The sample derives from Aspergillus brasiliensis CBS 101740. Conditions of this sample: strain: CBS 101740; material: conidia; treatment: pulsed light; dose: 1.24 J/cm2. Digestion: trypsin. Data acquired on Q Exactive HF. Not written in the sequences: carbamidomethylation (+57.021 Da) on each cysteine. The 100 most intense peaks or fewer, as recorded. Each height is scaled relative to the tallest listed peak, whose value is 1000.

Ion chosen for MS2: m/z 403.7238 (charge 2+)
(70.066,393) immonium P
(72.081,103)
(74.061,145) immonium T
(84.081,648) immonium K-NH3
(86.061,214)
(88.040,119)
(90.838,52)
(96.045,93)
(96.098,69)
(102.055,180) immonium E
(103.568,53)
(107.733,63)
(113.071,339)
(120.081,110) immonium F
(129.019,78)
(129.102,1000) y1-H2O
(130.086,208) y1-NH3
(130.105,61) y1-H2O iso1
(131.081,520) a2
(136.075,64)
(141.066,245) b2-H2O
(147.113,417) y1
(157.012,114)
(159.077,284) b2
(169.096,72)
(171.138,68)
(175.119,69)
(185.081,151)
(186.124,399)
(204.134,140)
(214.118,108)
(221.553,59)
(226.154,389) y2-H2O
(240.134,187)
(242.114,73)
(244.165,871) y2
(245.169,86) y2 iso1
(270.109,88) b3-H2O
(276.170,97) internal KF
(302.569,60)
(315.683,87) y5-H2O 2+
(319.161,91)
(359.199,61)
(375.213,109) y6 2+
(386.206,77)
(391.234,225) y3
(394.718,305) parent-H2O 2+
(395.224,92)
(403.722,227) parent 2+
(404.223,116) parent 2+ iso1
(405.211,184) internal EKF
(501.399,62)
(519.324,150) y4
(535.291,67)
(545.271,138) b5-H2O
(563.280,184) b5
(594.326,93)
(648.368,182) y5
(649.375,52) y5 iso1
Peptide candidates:
1. GTEKFPK	99%
Modified residues: none
Monoisotopic mass: 805.4334 Da
Matched intensity: 70%
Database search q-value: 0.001
Protein match: D-xylose reductase [NAD(P)H] (ASPBRDRAFT_174976, A0A1L9UR43)
Residues: 114-120
Protein's organism: Aspergillus brasiliensis
Residues whose order the peaks leave open: none